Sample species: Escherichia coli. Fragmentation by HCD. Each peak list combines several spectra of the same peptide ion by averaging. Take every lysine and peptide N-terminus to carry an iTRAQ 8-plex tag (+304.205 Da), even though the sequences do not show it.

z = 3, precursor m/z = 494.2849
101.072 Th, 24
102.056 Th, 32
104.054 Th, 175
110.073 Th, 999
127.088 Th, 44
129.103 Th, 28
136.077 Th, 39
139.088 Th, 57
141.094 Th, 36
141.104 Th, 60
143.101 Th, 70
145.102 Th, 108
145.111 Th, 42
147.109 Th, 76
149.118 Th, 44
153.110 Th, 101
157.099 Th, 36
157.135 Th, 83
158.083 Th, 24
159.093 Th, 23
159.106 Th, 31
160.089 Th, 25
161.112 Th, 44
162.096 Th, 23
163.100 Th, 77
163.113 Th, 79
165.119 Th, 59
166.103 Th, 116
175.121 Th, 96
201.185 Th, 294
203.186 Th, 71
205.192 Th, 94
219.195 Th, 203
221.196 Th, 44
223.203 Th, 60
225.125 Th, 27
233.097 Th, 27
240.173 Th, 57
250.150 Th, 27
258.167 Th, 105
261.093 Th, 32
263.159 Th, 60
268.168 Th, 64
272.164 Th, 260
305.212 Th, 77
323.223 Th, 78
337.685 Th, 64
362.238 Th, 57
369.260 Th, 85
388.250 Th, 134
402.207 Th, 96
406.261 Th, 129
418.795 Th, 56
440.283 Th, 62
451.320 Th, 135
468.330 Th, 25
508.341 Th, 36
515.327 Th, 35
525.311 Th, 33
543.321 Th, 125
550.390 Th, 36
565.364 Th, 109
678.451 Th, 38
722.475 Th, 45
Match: THMELGGK (firm, 99%)
Modifications: only the fixed ones | Elemental formula: C50[13C]14H109N17[15N]2O18S | Theoretical neutral mass: 1479.8329 Da | Bond coverage: 7 of 7 | Order not fixed by the main ion series: none
Peak labels: 451.32 y1+; 508.34 y2+; 565.36 y3+; 678.45 y4+; 406.26 b1+; 543.32 b2+; 272.16 b2++; 337.69 b3++; 402.21 b4++; 525.31 b2-H2O+; 263.16 b2-H2O++; 515.33 a2+; 233.10 int ME-CO; 261.09 int ME; 102.06 imm. E; 104.05 imm. M; 110.07 imm. H; 305.21 tag ion